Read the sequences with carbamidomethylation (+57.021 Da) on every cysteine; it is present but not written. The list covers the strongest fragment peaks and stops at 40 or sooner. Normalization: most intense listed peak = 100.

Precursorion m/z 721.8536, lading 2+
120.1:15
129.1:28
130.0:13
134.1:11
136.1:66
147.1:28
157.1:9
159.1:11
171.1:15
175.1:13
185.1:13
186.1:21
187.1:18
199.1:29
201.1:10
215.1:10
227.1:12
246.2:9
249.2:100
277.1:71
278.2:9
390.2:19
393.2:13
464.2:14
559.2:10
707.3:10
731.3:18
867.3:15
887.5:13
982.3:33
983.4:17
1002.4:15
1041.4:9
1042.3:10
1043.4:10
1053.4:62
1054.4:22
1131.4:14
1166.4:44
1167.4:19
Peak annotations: 147.1 is y1, 246.2 is y2, 393.2 is y3, 464.2 is y4, 707.3 is y6, 867.3 is y7, 982.3 is y8, 1053.4 is y9, 1166.4 is y10, 277.1 is b2, 390.2 is b3, 129.1 is y1-H2O, 559.2 is b5-NH3, 249.2 is a2, 120.1 is imm. F, 983.4 is y8 M+1, 1054.4 is y9 M+1, 1167.4 is y10 M+1
Possible sequences:
1) YLLADCNEAFVK | 0.99
Chemical formula: C65H99N15O20S; Intensity explained: 60%; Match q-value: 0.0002

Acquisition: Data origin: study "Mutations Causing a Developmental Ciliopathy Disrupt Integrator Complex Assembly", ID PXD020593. Species listed for the study: Drosophila melanogaster and Homo sapiens. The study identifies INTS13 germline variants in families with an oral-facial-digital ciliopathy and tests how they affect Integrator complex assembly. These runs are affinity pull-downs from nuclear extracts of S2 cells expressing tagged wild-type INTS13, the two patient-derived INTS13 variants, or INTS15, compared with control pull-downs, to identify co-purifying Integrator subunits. Experimental condition: strain: S2. Peptides were generated by digestion with trypsin. Tandem mass spectra were obtained on Orbitrap Fusion. Fragment masses are of low resolution, good to about 0.5 m/z.